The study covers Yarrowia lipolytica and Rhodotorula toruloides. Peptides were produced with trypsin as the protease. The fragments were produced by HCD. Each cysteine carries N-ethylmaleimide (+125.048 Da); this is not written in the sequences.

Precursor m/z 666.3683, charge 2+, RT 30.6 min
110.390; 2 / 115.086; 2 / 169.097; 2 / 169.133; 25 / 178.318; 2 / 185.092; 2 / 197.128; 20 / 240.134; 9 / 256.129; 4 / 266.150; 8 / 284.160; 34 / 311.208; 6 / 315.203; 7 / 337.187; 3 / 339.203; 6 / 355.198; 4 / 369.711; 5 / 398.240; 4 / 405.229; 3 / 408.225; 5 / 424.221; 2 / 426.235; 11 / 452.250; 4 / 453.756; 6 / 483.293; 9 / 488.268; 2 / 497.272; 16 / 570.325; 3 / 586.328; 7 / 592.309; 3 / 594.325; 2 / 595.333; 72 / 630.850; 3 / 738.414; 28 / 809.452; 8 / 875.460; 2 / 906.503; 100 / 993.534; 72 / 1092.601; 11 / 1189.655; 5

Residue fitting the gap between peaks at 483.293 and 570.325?
Difference 87.032, in line with serine (S) (residue mass 87.032).

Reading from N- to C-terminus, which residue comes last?
K, that is, lysine.

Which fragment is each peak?
315.20 (y3 +PAK) | 483.29 (y5 +PA) | 570.33 (y6 +S) | 738.41 (y8 +PA) | 369.71 (y8++) | 809.45 (y9 +A) | 405.23 (y9++) | 906.50 (y10 +P) | 453.76 (y10++) | 993.53 (y11 +S) | 497.27 (y11++) | 1092.60 (y12 +V) | 1189.66 (y13 +P) | 595.33 (y13++) | 630.85 (y14++ +A) | 240.13 (b3 +AAP) | 339.20 (b4 +V) | 426.24 (b5 +S) | 594.33 (b7 +PA) | 488.27 (y11-H2O++) | 586.33 (y13-H2O++) | 408.23 (b5-H2O) | 115.09 (a2) | 311.21 (a4) | 398.24 (a5) | 169.10 (internal AP) | 169.13 (internal PV-CO) | 185.09 (internal SP) | 197.13 (internal PV) | 256.13 (internal SPA) | 266.15 (internal PAP) | 284.16 (internal PVS) | 337.19 (internal PAPA) | 355.20 (internal APVS) | 424.22 (internal PAPAS) | 452.25 (internal PVSPA)

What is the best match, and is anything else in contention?
- AAPVSPAPASPAPAK, probability 99%

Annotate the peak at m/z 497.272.
The m/z 497.272 peak is y11++, meaning the last 11 residues (SPAPASPAPAK), charge 2+.

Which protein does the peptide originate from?
BY PROTMAP: gi|342319919|gb|EGU11864.1| Pre-mRNA-processing ATP-dependent RNA helicase PRP5 [Rhodotorula glutinis ATCC 204091] (FGENESH: predicted gene_2.226, A0A0K3CDE0, Rhodotorula toruloides), residues 275 to 289; it is shared, with other genes numbering 1.